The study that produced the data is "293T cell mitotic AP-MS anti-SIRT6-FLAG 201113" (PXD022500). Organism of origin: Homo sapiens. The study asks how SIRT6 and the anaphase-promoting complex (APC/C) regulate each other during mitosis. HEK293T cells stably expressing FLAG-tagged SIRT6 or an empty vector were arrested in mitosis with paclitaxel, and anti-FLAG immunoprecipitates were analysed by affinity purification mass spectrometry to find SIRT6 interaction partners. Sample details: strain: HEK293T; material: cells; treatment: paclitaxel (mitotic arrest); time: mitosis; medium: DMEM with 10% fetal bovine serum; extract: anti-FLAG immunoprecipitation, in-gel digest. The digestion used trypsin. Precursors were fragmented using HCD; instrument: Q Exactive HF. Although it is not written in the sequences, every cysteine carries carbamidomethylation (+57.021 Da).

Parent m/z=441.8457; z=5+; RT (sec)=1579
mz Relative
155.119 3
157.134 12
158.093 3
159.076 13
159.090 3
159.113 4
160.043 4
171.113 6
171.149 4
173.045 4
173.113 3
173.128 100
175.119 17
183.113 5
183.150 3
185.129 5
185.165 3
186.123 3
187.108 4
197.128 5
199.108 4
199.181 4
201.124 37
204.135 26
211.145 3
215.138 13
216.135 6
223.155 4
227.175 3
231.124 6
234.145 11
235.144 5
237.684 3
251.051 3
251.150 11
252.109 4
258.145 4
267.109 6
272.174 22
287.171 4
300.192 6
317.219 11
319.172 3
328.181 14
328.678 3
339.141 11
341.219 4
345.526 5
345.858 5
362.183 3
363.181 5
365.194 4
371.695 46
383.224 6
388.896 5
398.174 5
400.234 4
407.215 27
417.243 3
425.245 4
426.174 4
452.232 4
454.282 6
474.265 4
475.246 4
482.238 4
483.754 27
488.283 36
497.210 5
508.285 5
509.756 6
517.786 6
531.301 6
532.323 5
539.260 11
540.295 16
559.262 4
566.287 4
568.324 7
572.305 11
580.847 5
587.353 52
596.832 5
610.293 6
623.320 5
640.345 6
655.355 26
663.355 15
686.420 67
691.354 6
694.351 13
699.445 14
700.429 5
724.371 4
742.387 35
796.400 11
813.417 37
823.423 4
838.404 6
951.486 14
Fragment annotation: {"204.135": "y2", "317.219": "y3", "159.113": "y3^2", "454.282": "y4", "568.324": "y5", "655.355": "y6", "328.181": "y6^2", "742.387": "y7", "371.695": "y7^2", "813.417": "y8", "407.215": "y8^2", "216.135": "b2", "287.171": "b3", "572.305": "b6", "483.754": "b9^2", "540.295": "b10^2", "596.832": "b11^2", "186.123": "y2-H2O", "187.108": "y2-NH3", "300.192": "y3-NH3", "319.172": "y6-H2O^2", "724.371": "y7-H2O", "363.181": "y7-NH3^2", "796.400": "y8-NH3", "199.108": "b2-NH3", "475.246": "b9-NH3^2", "258.145": "internal-SAV", "339.141": "internal-SNH", "365.194": "internal-NHL", "426.174": "internal-SSNH", "508.285": "internal-KHEL"}
Assignment: KSAVADKHELLSLASSNHLGK
Reliability: 0.99
Monoisotopic mass: 2204.1913 Da; Mass error: +0.4 ppm; Matched intensity: 36%; Bonds covered: 13 of 20; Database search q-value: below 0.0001; From protein: Eukaryotic translation initiation factor 3 subunit H (EIF3H, O15372); Location: 221-241; Neutral mass: 2204.192 Da